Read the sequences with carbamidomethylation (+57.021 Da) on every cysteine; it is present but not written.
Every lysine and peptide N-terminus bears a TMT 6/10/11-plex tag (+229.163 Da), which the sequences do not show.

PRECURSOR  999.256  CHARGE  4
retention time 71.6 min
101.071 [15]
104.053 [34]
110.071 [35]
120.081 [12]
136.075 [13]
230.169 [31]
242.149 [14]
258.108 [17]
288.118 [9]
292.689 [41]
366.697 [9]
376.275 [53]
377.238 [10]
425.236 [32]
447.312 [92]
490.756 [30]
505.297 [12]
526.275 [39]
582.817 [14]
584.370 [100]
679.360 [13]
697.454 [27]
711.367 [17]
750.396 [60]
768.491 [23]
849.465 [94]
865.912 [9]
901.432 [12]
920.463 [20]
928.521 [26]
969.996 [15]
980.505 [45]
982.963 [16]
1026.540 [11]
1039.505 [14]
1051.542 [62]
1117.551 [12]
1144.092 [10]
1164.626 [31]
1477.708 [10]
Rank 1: FQSSAVMALQEASEAYLVGLFEDTNLCAIHAK with a sodium ion in place of a proton (+21.982 Da) (unlocalised)
Chance of being right: 0.90
Source protein: Histone H3.2 (H3C15, Q71DI3) | Residues: 85-116 | Species: Homo sapiens | Measured neutral mass: 3992.995 Da
Marked peaks:
| m/z | ion |
|---|---|
| 376.275 | y1 |
| 447.312 | y2 |
| 584.370 | y3 |
| 292.689 | y3++ |
| 697.454 | y4 |
| 768.491 | y5 |
| 928.521 | y6 |
| 920.463 | y14++ |
| 969.996 | y15++ |
| 1026.540 | y16++ |
| 377.238 | b1 |
| 505.297 | b2 |
| 679.360 | b4 |
| 750.396 | b5 |
| 849.465 | b6 |
| 980.505 | b7 |
| 1051.542 | b8 |
| 1164.626 | b9 |
| 242.149 | internal LQ |
| 258.108 | internal QE |
| 288.118 | internal EAS |
| 101.071 | imm. Q |
| 104.053 | imm. M |
| 110.071 | imm. H |
| 120.081 | imm. F |
| 136.075 | imm. Y |
| 230.169 | intact tag |

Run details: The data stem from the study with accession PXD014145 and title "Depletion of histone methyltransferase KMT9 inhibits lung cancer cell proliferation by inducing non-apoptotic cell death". The sample derives from Homo sapiens. Sample conditions: strain: A549; material: cells; time: 3 days after transfection; medium: DMEM with 10% fetal calf serum; mixed conditions: siControl and siKMT9alpha knock-down, 4 replicates each. The digesting enzyme was trypsin. Measured on Q Exactive (HCD).